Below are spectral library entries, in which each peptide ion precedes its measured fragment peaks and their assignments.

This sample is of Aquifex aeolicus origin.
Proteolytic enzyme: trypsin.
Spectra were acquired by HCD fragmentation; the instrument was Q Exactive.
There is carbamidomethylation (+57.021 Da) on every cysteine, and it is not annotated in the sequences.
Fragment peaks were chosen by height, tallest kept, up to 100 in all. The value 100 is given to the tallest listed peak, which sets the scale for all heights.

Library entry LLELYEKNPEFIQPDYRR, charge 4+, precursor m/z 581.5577
[175.119, 15] y1
[183.113, 13]
[188.037, 4]
[197.128, 9]
[199.108, 5] internal-PE-CO
[199.181, 99] a2
[199.199, 4]
[201.123, 14]
[205.065, 4]
[211.107, 4]
[215.139, 38] internal-LE-CO
[225.123, 4] internal-LE-H2O
[227.102, 4] internal-PE
[227.175, 50] b2
[240.134, 13] internal-EK-H2O
[243.134, 34] internal-LE
[247.645, 30] y3²⁺
[249.160, 12] internal-LY-CO
[258.109, 3]
[258.145, 6] internal-EK
[265.118, 6] internal-YE-CO
[276.155, 4]
[277.155, 5] internal-LY
[293.113, 10] internal-YE
[339.166, 6]
[353.686, 5] y5²⁺
[356.218, 23] b3
[372.187, 5] internal-EKN
[374.171, 5] internal-PEF
[388.188, 5] internal-ELY-H2O
[406.197, 5] internal-ELY
[409.203, 4] y6-NH3²⁺
[413.250, 8]
[417.714, 6] y6²⁺
[440.893, 11] y10³⁺
[474.259, 7] y7²⁺
[477.000, 4]
[494.285, 14] y3
[500.942, 9]
[501.284, 8]
[521.610, 9] y12³⁺
[535.247, 9] internal-YEKN
[547.791, 40] y8²⁺
[557.829, 8]
[558.951, 5]
[564.623, 5] y13³⁺
[588.327, 4]
[603.312, 6] y9-H2O²⁺
[603.806, 5] y9-NH3²⁺
[612.311, 14] y9²⁺
[613.634, 4]
[615.317, 4] b10²⁺
[618.977, 23] y14³⁺
[631.363, 18]
[648.331, 3]
[650.993, 3]
[651.333, 5]
[652.829, 4]
[656.670, 23] y15³⁺
[660.838, 100] y10²⁺
[686.877, 5]
[688.011, 4]
[688.343, 11]
[689.337, 10] y5-NH3
[693.682, 26]
[694.014, 38]
[695.883, 25]
[699.683, 29] y16³⁺
[701.411, 4]
[706.362, 16] y5
[709.345, 6] y11-NH3²⁺
[717.860, 55] y11²⁺
[732.038, 5]
[737.376, 7] y17³⁺
[737.712, 16] y17³⁺ iso1
[750.906, 5]
[751.400, 18]
[759.378, 7]
[759.911, 29]
[760.370, 4]
[773.402, 4] y12-NH3²⁺
[774.406, 4]
[777.379, 6]
[781.906, 45] y12²⁺
[817.400, 6] y6-NH3
[825.496, 5]
[830.455, 4]
[834.424, 5] y6
[837.421, 5] y13-H2O²⁺
[837.928, 12]
[846.430, 40] y13²⁺
[919.449, 4] y14-NH3²⁺
[919.951, 5] y14-NH3²⁺ iso1
[927.958, 42] y14²⁺
[959.499, 17]
[984.495, 8] y15²⁺
[986.521, 4] b8-NH3
[1003.534, 6] b8
[1031.526, 3]
[1115.603, 4]
Confidence in the match: 0.99

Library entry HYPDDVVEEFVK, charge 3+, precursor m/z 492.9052
[153.699, 6]
[157.134, 69]
[158.093, 6]
[172.071, 12]
[175.119, 12]
[181.334, 5]
[185.128, 25]
[185.598, 11]
[199.179, 6]
[201.123, 19] internal-VE-CO
[215.139, 16]
[229.118, 22] internal-VE
[243.110, 12]
[243.134, 13]
[246.181, 22] y2
[248.492, 6]
[258.145, 6]
[259.093, 16] internal-EE
[269.125, 6]
[273.134, 37] a2
[279.254, 5]
[297.119, 8]
[300.156, 10]
[301.129, 100] b2
[315.145, 8]
[328.111, 8] internal-PDD
[332.148, 9]
[342.203, 6]
[358.162, 13] internal-VEE
[372.178, 6]
[388.150, 9] internal-EEF-H2O
[393.250, 17] y3
[394.248, 7]
[406.161, 16] internal-EEF
[461.250, 14]
[475.003, 10]
[477.237, 7]
[491.179, 12] internal-YPDD
[505.225, 13] internal-VEEF
[513.209, 12] b4
[522.293, 33] y4
[528.301, 6]
[574.333, 9]
[612.408, 7]
[628.236, 93] b5
[633.321, 12] y5-H2O
[643.307, 10]
[651.335, 83] y5
[687.418, 9]
[688.391, 13]
[699.305, 10] a6
[725.391, 7]
[727.302, 48] b6
[741.448, 8]
[742.459, 9]
[750.402, 68] y6
[801.474, 24]
[802.447, 57]
[813.340, 7]
[870.489, 9]
[871.497, 21]
[892.475, 7]
[984.574, 9]
[1055.622, 9]
Confidence in the match: 0.99

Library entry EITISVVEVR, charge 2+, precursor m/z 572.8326
[157.133, 2]
[159.112, 1] internal-SV-CO
[169.134, 3]
[170.118, 2]
[172.098, 1]
[173.128, 2] internal-IS-CO
[175.119, 10] y1
[183.113, 3] internal-IS-H2O
[187.108, 2] internal-SV
[187.144, 21]
[197.129, 10]
[200.140, 1]
[201.105, 2]
[201.123, 27] internal-IS
[213.159, 1]
[215.139, 51] a2
[215.160, 2]
[225.124, 6] b2-H2O
[229.118, 10]
[243.135, 10] b2
[274.187, 12] y2
[284.161, 3] internal-TIS-H2O
[286.140, 1]
[286.171, 1]
[298.176, 2]
[302.171, 2] internal-TIS
[308.160, 7]
[312.156, 2]
[326.171, 21] b3-H2O
[328.183, 1]
[344.181, 7] b3
[359.240, 2]
[386.198, 1]
[393.248, 6]
[403.230, 7] y3
[411.261, 3]
[413.208, 1]
[415.217, 2] internal-SVVE
[421.246, 3]
[439.254, 3] b4-H2O
[441.197, 3]
[442.761, 2] y8-H2O²⁺
[459.206, 2]
[460.287, 5]
[484.286, 8] y4-H2O
[490.269, 1]
[502.298, 15] y4
[508.277, 4]
[526.288, 2] b5-H2O
[528.730, 1]
[583.357, 6] y5-H2O
[589.332, 10]
[601.366, 16] y5
[618.336, 2]
[626.402, 1]
[640.315, 3]
[640.818, 3]
[654.392, 3]
[671.383, 1]
[688.398, 100] y6
[696.865, 2]
[745.427, 2]
[746.419, 2]
[789.443, 12]
[801.483, 22] y7
[810.399, 1]
[897.479, 3]
[900.480, 4]
[902.530, 56] y8
[916.526, 3]
[918.486, 12]
[1065.492, 2]
Confidence in the match: 0.99